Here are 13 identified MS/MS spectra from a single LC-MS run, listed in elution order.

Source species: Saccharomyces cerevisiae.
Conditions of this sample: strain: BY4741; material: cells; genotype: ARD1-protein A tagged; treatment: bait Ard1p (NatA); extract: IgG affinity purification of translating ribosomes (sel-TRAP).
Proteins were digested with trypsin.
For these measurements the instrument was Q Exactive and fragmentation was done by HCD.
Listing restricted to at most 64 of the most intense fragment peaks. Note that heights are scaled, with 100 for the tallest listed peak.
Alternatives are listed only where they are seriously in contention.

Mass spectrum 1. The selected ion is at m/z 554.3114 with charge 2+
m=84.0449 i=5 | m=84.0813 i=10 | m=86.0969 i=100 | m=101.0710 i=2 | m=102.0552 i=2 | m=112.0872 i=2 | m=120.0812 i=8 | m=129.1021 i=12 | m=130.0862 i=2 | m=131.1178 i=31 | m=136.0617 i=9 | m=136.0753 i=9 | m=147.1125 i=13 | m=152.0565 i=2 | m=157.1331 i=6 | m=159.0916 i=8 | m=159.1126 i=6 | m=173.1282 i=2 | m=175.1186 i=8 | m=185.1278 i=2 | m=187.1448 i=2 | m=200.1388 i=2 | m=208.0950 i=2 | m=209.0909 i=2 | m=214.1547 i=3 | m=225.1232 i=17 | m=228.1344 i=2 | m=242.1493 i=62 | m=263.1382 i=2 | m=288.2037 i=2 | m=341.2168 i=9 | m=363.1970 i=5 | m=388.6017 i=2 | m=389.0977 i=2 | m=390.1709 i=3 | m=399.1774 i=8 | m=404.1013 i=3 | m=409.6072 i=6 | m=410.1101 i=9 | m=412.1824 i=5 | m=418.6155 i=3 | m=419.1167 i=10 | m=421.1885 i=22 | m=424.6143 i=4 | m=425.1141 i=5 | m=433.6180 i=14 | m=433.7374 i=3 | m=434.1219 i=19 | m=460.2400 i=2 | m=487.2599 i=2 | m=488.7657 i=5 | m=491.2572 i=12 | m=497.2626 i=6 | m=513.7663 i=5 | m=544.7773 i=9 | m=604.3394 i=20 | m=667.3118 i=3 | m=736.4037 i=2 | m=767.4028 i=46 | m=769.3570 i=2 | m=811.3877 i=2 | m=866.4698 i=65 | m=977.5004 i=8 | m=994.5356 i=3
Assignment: LQVYIQTSR
Assignment confidence: confident, 99%
Ion assignments: 84.04 [immonium Q-NH3] | 86.10 [immonium L/I] | 101.07 [immonium Q] | 112.09 [immonium R-NH3] | 136.08 [immonium Y] | 175.12 [y1] | 200.14 [QV-CO internal] | 214.15 [a2] | 225.12 [b2-NH3] | 228.13 [QV internal] | 242.15 [b2] | 263.14 [VY internal] | 341.22 [b3] | 363.20 [y3] | 433.74 [y7++] | 488.77 [y8-H2O++] | 491.26 [y4] | 604.34 [y5] | 767.40 [y6] | 866.47 [y7] | 977.50 [y8-NH3] | 994.54 [y8]

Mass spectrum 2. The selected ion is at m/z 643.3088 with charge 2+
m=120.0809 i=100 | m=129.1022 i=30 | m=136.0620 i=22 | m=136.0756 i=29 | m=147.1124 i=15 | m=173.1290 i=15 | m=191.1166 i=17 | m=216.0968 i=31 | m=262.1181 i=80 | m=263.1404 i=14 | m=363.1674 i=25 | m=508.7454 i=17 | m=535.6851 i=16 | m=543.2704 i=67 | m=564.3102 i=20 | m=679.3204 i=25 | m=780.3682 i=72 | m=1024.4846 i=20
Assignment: FNMLTSTDQTK
Assignment confidence: fairly confident, 90%
Ion assignments: 120.08 [immonium F] | 129.10 [y1-H2O] | 147.11 [y1] | 262.12 [b2] | 679.32 [y6] | 780.37 [y7] | 1024.48 [y9]

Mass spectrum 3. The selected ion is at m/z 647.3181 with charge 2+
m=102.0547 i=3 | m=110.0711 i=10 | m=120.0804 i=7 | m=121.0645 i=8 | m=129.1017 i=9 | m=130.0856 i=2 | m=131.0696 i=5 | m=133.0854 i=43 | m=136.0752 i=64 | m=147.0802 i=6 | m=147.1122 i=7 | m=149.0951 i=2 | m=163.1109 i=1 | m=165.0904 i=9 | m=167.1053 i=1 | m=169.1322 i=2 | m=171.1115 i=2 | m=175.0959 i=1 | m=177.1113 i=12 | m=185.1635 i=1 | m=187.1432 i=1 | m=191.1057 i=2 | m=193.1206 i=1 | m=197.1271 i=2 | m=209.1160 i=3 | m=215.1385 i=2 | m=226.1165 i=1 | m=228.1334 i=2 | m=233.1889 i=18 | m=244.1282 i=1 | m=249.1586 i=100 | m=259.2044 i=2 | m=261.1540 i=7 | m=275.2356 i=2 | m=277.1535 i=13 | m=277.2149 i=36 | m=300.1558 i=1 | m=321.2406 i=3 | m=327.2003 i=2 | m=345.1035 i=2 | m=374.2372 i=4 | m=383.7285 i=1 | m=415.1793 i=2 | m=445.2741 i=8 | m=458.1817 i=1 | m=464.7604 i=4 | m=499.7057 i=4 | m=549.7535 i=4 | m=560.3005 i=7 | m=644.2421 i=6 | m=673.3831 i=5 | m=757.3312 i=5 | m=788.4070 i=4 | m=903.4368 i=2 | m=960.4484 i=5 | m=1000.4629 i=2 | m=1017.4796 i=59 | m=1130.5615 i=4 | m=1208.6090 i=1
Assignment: YIGGDDIDALNK
Assignment confidence: confident, 99%
Ion assignments: 129.10 [y1-H2O] | 130.09 [y1-NH3] | 136.08 [immonium Y] | 147.11 [y1] | 171.11 [IG internal] | 228.13 [LN internal] | 244.13 [y2-NH3] | 249.16 [a2] | 261.15 [y2] | 277.15 [b2] | 300.16 [IDA internal] | 345.10 [GGDD internal] | 374.24 [y3] | 415.18 [DIDA internal] | 445.27 [y4] | 560.30 [y5] | 673.38 [y6] | 788.41 [y7] | 903.44 [y8] | 960.45 [y9] | 1017.48 [y10] | 1130.56 [y11]

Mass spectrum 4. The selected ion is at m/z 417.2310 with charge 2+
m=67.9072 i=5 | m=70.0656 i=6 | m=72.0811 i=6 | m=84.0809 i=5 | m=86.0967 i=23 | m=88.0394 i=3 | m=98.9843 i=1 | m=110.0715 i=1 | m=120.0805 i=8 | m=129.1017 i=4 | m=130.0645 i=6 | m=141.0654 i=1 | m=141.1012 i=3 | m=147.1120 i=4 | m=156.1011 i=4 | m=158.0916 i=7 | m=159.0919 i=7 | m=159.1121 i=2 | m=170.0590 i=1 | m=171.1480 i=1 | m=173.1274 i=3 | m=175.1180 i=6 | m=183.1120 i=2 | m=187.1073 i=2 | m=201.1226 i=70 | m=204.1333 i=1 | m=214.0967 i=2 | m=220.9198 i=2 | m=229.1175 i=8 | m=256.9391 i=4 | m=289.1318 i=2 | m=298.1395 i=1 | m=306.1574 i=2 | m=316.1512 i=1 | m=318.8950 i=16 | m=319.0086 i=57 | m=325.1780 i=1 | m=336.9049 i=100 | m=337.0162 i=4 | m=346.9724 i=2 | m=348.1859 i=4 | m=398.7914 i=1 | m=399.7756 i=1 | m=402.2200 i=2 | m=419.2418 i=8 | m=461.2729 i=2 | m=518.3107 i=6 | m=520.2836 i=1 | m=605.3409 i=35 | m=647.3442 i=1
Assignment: DISVIMR
Assignment confidence: confident, 99%
Ion assignments: 72.08 [immonium V] | 86.10 [immonium L/I] | 88.04 [a1] | 158.09 [y1-NH3] | 159.11 [SV-CO internal] | 175.12 [y1] | 187.11 [SV internal] | 201.12 [a2] | 229.12 [b2] | 289.13 [y2-NH3] | 298.14 [b3-H2O] | 306.16 [y2] | 316.15 [b3] | 402.22 [y3-NH3] | 419.24 [y3] | 518.31 [y4] | 605.34 [y5]

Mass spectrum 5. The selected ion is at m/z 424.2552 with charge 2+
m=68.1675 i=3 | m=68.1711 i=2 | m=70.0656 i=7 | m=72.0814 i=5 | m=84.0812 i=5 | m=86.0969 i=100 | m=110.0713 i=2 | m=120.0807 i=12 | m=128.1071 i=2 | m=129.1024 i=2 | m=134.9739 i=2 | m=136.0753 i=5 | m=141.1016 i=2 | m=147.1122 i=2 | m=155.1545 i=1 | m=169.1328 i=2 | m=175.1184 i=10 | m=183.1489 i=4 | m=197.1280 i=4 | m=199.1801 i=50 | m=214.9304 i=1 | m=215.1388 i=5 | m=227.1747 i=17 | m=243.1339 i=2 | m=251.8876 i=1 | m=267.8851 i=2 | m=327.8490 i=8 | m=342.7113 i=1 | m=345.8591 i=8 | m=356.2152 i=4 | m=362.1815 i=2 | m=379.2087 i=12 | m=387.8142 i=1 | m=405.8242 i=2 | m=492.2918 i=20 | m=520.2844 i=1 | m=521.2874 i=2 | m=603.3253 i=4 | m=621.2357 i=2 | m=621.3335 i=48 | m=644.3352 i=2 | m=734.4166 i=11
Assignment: LLEIGFR
Assignment confidence: confident, 99%
Ion assignments: 86.10 [immonium L/I] | 120.08 [immonium F] | 175.12 [y1] | 199.18 [a2] | 215.14 [LE-CO internal] | 227.17 [b2] | 243.13 [LE internal] | 356.22 [b3] | 362.18 [y3-NH3] | 379.21 [y3] | 492.29 [y4] | 603.33 [y5-H2O] | 621.33 [y5] | 734.42 [y6]

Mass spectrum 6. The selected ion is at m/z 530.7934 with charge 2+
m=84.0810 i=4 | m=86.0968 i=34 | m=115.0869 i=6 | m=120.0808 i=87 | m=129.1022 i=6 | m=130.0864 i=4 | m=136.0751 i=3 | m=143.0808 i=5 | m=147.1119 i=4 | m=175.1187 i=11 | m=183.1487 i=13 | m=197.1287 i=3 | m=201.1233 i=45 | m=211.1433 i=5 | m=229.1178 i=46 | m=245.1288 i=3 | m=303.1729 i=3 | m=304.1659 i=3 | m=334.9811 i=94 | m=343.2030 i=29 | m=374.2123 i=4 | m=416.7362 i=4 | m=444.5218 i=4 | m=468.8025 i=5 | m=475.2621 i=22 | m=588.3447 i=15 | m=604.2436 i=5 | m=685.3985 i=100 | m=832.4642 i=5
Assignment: DLFPITAQR
Assignment confidence: confident, 99%
Ion assignments: 86.10 [immonium L/I] | 120.08 [immonium F] | 175.12 [y1] | 183.15 [PI-CO internal] | 201.12 [a2] | 211.14 [PI internal] | 229.12 [b2] | 245.13 [FP internal] | 303.17 [y2] | 343.20 [y6++] | 374.21 [y3] | 416.74 [y7++] | 475.26 [y4] | 588.34 [y5] | 685.40 [y6] | 832.46 [y7]

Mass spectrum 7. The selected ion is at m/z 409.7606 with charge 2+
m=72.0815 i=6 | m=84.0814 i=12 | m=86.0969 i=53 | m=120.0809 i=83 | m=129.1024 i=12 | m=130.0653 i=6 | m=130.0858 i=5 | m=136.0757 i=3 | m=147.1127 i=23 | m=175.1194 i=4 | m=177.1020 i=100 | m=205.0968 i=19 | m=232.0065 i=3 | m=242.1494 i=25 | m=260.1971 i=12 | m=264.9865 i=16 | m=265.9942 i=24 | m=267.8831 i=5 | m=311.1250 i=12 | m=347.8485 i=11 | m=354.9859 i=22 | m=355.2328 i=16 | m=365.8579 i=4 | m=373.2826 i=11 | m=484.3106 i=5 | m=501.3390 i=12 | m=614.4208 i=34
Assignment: GFLQLLK
Assignment confidence: confident, 99%
Ion assignments: 84.08 [immonium K-NH3] | 86.10 [immonium L/I] | 120.08 [immonium F] | 129.10 [y1-H2O] | 130.09 [y1-NH3] | 147.11 [y1] | 177.10 [a2] | 205.10 [b2] | 242.15 [LQ internal] | 260.20 [y2] | 355.23 [LQL internal] | 373.28 [y3] | 484.31 [y4-NH3] | 501.34 [y4] | 614.42 [y5]

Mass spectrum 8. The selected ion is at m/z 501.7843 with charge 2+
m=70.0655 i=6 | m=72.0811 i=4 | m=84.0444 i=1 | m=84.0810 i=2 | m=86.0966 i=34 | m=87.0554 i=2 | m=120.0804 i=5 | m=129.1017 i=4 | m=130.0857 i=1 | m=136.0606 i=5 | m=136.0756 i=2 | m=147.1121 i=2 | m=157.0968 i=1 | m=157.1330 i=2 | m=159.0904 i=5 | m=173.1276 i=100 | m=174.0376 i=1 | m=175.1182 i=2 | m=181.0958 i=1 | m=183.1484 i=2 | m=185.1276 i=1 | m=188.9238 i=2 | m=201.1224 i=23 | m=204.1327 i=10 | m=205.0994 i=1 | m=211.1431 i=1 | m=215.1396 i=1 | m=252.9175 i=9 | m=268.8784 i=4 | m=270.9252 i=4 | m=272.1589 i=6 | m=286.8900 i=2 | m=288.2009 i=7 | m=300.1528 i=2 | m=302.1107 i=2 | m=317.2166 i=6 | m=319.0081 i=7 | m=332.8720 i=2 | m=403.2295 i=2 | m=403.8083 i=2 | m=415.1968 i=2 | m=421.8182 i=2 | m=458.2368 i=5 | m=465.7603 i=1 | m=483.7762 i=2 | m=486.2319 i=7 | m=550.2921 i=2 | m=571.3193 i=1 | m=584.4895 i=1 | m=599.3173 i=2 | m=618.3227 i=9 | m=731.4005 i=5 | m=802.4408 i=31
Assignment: SIALDWLGK
Assignment confidence: confident, 99%
Ion assignments: 84.08 [immonium K-NH3] | 86.10 [immonium L/I] | 129.10 [y1-H2O] | 130.09 [y1-NH3] | 147.11 [y1] | 157.13 [IA-CO internal] | 159.09 [immonium W] | 173.13 [a2] | 185.13 [IA internal] | 201.12 [b2] | 204.13 [y2] | 272.16 [b3] | 300.15 [ALD internal] | 302.11 [DW internal] | 317.22 [y3] | 415.20 [LDW internal] | 486.23 [ALDW internal] | 618.32 [y5] | 731.40 [y6] | 802.44 [y7]

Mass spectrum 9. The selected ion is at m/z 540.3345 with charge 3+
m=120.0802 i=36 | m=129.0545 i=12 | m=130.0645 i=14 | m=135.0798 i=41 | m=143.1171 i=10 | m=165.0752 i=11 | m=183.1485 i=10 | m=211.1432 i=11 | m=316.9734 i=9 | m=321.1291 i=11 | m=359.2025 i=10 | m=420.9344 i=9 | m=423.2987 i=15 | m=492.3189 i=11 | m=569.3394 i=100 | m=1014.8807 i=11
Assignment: LPIVLSVSQLPLPSR
Assignment confidence: fairly confident, 90%
Ion assignments: 183.15 [a2] | 211.14 [b2] | 359.20 [y3] | 423.30 [b4] | 569.34 [y5]

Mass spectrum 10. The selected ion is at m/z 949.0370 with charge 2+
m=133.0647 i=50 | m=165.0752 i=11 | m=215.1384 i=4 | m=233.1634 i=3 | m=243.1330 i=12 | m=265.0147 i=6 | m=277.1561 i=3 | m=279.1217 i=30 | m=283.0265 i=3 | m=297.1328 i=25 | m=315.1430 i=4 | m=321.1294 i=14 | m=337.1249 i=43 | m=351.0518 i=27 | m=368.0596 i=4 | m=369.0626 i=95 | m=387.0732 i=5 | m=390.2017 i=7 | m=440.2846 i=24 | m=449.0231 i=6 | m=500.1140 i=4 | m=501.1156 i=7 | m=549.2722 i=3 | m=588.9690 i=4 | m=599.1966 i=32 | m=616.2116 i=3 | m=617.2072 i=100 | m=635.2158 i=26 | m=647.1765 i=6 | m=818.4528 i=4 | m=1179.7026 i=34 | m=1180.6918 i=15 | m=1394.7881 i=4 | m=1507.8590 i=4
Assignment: EIFLSQPSLLELSPPVK
Assignment confidence: fairly confident, 90%
Ion assignments: 215.14 [a2] | 243.13 [b2] | 390.20 [b3] | 440.28 [y4] | 1179.70 [y11] | 1394.79 [y13] | 1507.86 [y14]

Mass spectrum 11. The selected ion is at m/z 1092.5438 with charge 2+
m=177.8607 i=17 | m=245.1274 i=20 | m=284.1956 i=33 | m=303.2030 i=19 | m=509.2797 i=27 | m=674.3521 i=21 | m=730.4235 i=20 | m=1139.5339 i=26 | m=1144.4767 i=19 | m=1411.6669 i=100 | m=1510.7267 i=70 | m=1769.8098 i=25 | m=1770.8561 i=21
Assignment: LLGMSTAVSNAYDMAGWLGVK
Assignment confidence: fairly confident, 90%
Ion assignments: 284.20 [b3] | 303.20 [y3] | 674.35 [b7] | 730.42 [y7] | 1139.53 [y10] | 1411.67 [y13] | 1510.73 [y14]

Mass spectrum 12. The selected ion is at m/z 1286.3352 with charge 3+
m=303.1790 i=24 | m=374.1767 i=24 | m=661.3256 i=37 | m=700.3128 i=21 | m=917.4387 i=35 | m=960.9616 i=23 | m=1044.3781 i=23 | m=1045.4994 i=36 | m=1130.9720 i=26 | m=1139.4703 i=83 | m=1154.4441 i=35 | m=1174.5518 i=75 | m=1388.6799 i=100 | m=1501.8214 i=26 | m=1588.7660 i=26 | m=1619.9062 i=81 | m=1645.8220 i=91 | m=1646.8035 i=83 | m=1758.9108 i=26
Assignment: SLKPSNFINTPEVIETLSGALGSITLEQQQTEQQR
Assignment confidence: fairly confident, 90%
Ion assignments: 303.18 [y2] | 661.33 [y5] | 917.44 [y7] | 1045.50 [y8] | 1174.55 [y9] | 1388.68 [y11] | 1588.77 [y13] | 1645.82 [y14] | 1758.91 [y15]

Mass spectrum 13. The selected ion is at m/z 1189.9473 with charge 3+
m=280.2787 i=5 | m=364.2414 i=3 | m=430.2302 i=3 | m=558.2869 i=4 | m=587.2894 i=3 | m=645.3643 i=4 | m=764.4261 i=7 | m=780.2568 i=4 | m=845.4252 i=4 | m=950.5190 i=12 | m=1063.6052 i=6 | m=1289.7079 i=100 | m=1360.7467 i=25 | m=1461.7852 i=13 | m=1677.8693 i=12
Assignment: GSSVVGAGMVVNDYLAVTGLDTTAPELSVIESIFR
Assignment confidence: fairly confident, 90%
Ion assignments: 430.23 [b5] | 558.29 [b7] | 645.36 [y11++] | 764.43 [y6] | 845.43 [b10] | 950.52 [y8] | 1063.61 [y9] | 1289.71 [y11] | 1360.75 [y12] | 1461.79 [y13] | 1677.87 [y15]